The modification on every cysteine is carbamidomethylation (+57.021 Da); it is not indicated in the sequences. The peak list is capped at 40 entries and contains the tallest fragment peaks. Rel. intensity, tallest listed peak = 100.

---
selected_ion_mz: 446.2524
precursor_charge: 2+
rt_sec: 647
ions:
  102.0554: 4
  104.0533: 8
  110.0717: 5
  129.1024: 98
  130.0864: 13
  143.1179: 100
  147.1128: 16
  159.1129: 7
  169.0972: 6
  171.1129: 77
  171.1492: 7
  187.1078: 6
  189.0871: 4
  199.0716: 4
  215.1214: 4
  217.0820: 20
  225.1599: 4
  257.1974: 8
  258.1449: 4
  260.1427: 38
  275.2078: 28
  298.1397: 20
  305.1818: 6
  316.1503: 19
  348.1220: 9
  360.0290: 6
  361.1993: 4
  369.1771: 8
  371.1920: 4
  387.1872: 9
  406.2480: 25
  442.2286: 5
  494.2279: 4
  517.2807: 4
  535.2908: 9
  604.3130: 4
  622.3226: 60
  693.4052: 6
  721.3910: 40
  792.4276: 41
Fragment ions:
| m/z | ion |
|---|---|
| 147.1128 | y1 |
| 275.2078 | y2 |
| 406.2480 | y3 |
| 535.2908 | y4 |
| 622.3226 | y5 |
| 721.3910 | y6 |
| 361.1993 | y6^2+ |
| 792.4276 | y7 |
| 171.1129 | b2 |
| 129.1024 | y1-H2O |
| 130.0864 | y1-NH3 |
| 257.1974 | y2-H2O |
| 517.2807 | y4-H2O |
| 604.3130 | y5-H2O |
| 143.1179 | a2 |
| 159.1129 | int(VS-CO) |
| 169.0972 | int(VS-H2O) |
| 187.1078 | int(VS) |
| 189.0871 | int(SE-CO) |
| 199.0716 | int(SE-H2O) |
| 217.0820 | int(SE) |
| 258.1449 | int(AVS) |
| 260.1427 | int(MK) |
| 298.1397 | int(VSE-H2O) |
| 316.1503 | int(VSE) |
| 348.1220 | int(SEM) |
| 387.1872 | int(AVSE) |
| 102.0554 | immonium E |
| 104.0533 | immonium M |
Match: VAVSEMKK (99%)
PTMs: none; Elemental formula: C38H70N10O12S; Calculated mass: 890.4895 Da; Error: +0.8 ppm; Explained intensity: 92%; Bonds covered: 7 of 7; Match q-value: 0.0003; From protein: Cytoplasmic aconitate hydratase (Aco1, P28271); Residues: 380-387; Organism: Mus musculus; Precursor neutral mass: 890.490 Da

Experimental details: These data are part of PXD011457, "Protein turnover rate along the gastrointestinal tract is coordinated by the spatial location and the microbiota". Sampled organism(s): Mus musculus. The study measures protein turnover and expression of intestinal epithelial cell proteins in mice by in vivo stable isotope labelling over time. Five intestinal segments are compared, and germ-free mice are compared with conventionally raised mice. Recorded for this sample: fraction: SAX fraction pH 11. Digested with trypsin. The peptide ions were fragmented by HCD.